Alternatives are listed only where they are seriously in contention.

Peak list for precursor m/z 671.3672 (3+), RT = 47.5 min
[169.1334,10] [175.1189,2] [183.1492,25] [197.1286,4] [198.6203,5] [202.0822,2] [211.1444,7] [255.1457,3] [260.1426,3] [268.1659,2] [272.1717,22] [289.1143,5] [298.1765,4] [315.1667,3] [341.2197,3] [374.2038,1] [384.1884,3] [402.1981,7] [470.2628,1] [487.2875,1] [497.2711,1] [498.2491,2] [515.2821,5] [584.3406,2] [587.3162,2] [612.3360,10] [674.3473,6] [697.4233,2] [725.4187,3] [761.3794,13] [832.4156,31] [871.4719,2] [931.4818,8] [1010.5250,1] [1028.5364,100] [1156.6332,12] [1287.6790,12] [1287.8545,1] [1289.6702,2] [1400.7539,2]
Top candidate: PLSSNLLMKPVASSSVEPR, near certain
Modified residues: none; Formula: C87H150N24O28S; Calculated monoisotopic mass: 2011.0772 Da; Share of listed intensity explained: 93%; Bond coverage: 13 of 18; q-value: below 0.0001; Protein match: L-lactate dehydrogenase (G4VQZ4); Position in protein: 2-20; Neutral mass: 2011.080 Da; Order not fixed by the main ion series: P1-L2, S4-L6, S15-E17
Fragment annotation: [(169.1334, "int PV-CO"), (175.1189, "y1"), (183.1492, "a2"), (197.1286, "int PV"), (202.0822, "int SN"), (211.1444, "b2"), (255.1457, "y2-NH3"), (260.1426, "int MK"), (268.1659, "int PVA"), (272.1717, "y2"), (289.1143, "int SSN"), (298.1765, "b3"), (315.1667, "int SNL"), (341.2197, "int NLL"), (384.1884, "y3-NH3"), (402.1981, "int LSSN"), (584.3406, "a6"), (587.3162, "y5"), (612.3360, "b6"), (674.3473, "y6"), (697.4233, "a7"), (725.4187, "b7"), (761.3794, "y7"), (832.4156, "y8"), (931.4818, "y9"), (1010.5250, "y10-H2O"), (1028.5364, "y10"), (1156.6332, "y11"), (1287.6790, "y12"), (1400.7539, "y13")]

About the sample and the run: Species sampled: Schistosoma mansoni. Conditions of this sample: material: esophageal fragment; time: adult, 45 days after mouse infection. Peptides were generated by digestion with trypsin.